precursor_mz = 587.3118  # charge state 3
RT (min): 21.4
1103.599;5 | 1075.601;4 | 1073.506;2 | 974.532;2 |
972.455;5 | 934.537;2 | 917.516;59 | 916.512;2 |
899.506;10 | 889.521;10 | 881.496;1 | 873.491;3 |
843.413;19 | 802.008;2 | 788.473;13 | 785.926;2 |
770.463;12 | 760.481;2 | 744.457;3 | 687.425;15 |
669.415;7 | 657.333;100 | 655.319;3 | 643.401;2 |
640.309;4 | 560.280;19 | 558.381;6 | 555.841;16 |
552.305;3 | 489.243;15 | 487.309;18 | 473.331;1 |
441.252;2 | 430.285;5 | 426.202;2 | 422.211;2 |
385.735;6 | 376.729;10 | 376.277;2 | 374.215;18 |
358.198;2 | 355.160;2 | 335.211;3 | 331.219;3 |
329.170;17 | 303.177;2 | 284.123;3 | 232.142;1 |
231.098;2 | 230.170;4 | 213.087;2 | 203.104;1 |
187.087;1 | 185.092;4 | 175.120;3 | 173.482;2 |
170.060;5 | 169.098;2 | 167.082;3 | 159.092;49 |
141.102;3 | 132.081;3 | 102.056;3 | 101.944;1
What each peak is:
175.120 y1
232.142 y2
303.177 y3
374.215 y4
489.243 y5
560.280 y6
657.333 y7
329.170 y7(2+)
843.413 y8
422.211 y8(2+)
972.455 y9
1073.506 y10
331.219 b1
430.285 b2
487.309 b3
687.425 b5
788.473 b6
917.516 b7
1103.599 b8
640.309 y7-NH3
669.415 b5-H2O
770.463 b6-H2O
899.506 b7-H2O
760.481 a6
889.521 a7
1075.601 a8
141.102 int PA-CO
169.098 int PA
185.092 int TT-H2O
203.104 int TT
213.087 int TE-H2O
231.098 int TE
284.123 int PAD
355.160 int PADA
426.202 int PADAA
102.056 Imm-E
159.092 Imm-W
230.170 intact tag
What it could be:
#1 (+229.16)-TVGVTTEWPADAAGR (prob. 99%)
Elemental formula: C74[13C]4H123N20[15N]O25 | Theoretical neutral mass: 1758.9104 Da | Error: +1.8 ppm | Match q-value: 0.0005 | From protein: PBP domain-containing protein (CHLRE_15g635067v5, A0A2K3CWD5) | Location: 215-229 | Residues whose order the peaks leave open: V4-T5

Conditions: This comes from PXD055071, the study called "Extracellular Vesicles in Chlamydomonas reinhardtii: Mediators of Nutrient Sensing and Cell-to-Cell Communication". The sample was sourced from Chlamydomonas reinhardtii. Recorded for this sample: material: extracellular vesicles from culture medium. The digestion used trypsin. Spectra were acquired by HCD fragmentation; the instrument was Orbitrap Fusion.